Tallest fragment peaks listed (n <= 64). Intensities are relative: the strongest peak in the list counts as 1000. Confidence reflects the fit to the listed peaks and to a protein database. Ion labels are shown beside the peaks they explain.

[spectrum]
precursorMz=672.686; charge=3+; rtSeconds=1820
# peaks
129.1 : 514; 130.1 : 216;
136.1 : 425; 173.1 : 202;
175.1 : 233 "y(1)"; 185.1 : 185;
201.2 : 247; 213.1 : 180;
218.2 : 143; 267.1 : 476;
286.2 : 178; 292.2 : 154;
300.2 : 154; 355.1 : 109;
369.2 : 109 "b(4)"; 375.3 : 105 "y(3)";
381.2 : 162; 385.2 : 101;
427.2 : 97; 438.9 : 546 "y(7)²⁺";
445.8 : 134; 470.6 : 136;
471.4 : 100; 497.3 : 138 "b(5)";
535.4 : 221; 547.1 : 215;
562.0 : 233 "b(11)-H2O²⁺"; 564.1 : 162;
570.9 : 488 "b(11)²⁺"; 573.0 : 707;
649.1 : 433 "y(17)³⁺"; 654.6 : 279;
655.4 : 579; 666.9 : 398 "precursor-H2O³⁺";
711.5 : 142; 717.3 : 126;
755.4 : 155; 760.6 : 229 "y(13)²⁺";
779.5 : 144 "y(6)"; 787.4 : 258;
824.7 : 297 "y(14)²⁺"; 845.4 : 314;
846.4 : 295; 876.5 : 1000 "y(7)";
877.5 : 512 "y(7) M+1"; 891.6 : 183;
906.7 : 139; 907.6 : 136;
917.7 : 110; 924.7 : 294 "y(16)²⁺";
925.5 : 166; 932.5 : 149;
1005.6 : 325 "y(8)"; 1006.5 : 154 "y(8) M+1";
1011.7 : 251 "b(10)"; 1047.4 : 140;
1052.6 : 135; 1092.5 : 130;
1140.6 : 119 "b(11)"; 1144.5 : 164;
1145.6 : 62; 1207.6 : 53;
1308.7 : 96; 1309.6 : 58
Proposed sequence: APSLKEAEGKEPEQFLSR
ID confidence: 99%
Molecular formula: C88H142N24O30
Theoretical neutral mass: 2015.0324 Da
Share of listed intensity explained: 40%
Backbone bonds with an ion: 9 of 17
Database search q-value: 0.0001
Protein's organism: Mus musculus
Observed mass: 2015.036 Da
Stretches of unproven order: S3-L4, E6-K10, E13-F15, L16-S17

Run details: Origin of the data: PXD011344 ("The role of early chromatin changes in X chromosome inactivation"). Sample origin: Mus musculus. Experimental condition: strain: TX1072 female embryonic stem cell line or derived clone; material: embryonic stem cell nuclear extract; extract: anti-FLAG immunoprecipitation, on-bead digest. enzyme=trypsin. Fragmentation: HCD; instrument: Orbitrap Fusion. Expect fragment mass errors of up to 0.5 m/z.